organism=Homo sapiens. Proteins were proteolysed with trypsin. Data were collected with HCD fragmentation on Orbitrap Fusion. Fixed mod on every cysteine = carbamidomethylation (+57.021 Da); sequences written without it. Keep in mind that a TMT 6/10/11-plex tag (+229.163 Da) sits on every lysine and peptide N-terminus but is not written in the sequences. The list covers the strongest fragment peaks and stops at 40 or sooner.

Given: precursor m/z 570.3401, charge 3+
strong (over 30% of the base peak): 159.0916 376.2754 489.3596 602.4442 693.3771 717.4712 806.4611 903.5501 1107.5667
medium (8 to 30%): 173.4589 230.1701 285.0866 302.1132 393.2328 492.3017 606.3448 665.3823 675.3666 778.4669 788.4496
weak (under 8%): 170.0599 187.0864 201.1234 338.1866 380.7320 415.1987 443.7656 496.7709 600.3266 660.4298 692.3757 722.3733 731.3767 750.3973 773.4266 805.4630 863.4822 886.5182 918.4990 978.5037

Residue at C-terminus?
K (lysine).

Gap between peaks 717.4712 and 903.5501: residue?
The observed gap, 186.0789, agrees with the residue mass of tryptophan (W), 186.0793.

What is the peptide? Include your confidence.
YVNSIWDLLK (99%)

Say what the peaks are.
376.28,y1 +K
489.36,y2 +L
602.44,y3 +L
717.47,y4 +D
903.55,y5 +W
393.23,b1 +Y
492.30,b2 +V
606.34,b3 +N
693.38,b4 +S
806.46,b5 +I
1107.57,b7 +WD
886.52,y5-NH3
443.77,y5-NH3 2+
675.37,b4-H2O
788.45,b5-H2O
665.38,a4
778.47,a5
201.12,int. SI
302.11,int. WD
415.20,int. IWD
159.09,imm W
230.17,tag ion

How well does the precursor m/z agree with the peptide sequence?
With a calculated m/z of 570.3395, the error comes to +1.1 ppm.